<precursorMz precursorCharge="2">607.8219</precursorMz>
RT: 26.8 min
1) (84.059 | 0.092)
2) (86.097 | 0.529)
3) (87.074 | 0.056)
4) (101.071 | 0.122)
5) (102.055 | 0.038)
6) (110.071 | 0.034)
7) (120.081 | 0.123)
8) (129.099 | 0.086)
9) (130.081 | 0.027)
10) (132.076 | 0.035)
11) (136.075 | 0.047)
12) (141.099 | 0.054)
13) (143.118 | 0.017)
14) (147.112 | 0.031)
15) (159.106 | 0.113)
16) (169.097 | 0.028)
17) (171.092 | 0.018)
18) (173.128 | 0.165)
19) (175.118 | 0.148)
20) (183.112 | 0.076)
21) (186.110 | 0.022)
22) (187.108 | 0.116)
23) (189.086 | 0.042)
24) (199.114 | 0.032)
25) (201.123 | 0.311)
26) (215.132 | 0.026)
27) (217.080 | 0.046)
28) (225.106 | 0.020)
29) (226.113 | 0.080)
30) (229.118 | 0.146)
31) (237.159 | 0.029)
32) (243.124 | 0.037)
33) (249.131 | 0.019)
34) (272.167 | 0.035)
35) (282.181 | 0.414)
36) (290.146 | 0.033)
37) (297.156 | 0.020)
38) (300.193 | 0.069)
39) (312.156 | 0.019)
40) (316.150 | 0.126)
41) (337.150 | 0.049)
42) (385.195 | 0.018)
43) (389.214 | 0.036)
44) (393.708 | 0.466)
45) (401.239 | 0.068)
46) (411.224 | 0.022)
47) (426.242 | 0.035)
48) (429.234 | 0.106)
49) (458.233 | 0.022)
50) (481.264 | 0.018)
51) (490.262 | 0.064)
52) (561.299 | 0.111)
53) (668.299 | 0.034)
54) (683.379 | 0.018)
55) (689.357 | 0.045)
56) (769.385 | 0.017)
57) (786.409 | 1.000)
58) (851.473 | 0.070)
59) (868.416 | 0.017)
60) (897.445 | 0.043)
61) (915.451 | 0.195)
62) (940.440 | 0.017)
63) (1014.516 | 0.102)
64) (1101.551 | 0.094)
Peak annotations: [(786.409, "y(7)"), (86.097, "L/I immonium"), (393.708, "y(7)++"), (282.181, "b(3)-H2O"), (201.123, "b(2)"), (915.451, "y(8)"), (173.128, "a(2)"), (175.118, "y(1)"), (229.118, "internal VE"), (316.150, "internal SVE"), (101.071, "Q immonium"), (187.108, "internal SV"), (561.299, "y(5)"), (429.234, "b(4)"), (1014.516, "y(9)"), (1101.551, "y(10)"), (183.112, "b(2)-H2O"), (300.193, "b(3)"), (401.239, "a(4)"), (490.262, "y(4)"), (689.357, "y(6)"), (897.445, "y(8)-H2O"), (102.055, "E immonium"), (389.214, "y(3)"), (290.146, "y(2)"), (169.097, "internal SV-H2O"), (411.224, "b(4)-H2O"), (458.233, "y(8)++"), (297.156, "internal PQA"), (385.195, "y(7)-NH3++"), (769.385, "y(7)-NH3")]
Sequences that fit:
- ISVEPQATVDR - firm, 99%
Chemical formula: C51H87N15O19
Calculated monoisotopic mass: 1213.6303 Da
Matched intensity: 77%
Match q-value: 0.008
Specificity: one end was not made by the enzyme

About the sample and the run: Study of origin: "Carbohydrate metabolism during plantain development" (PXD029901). Organism(s): Musa AAB Group. Sample details: material: fruit pulp; extract: phenol extraction, ammonium acetate precipitation, tryptic digest. Digestion was done with trypsin. Instrument: Q Exactive.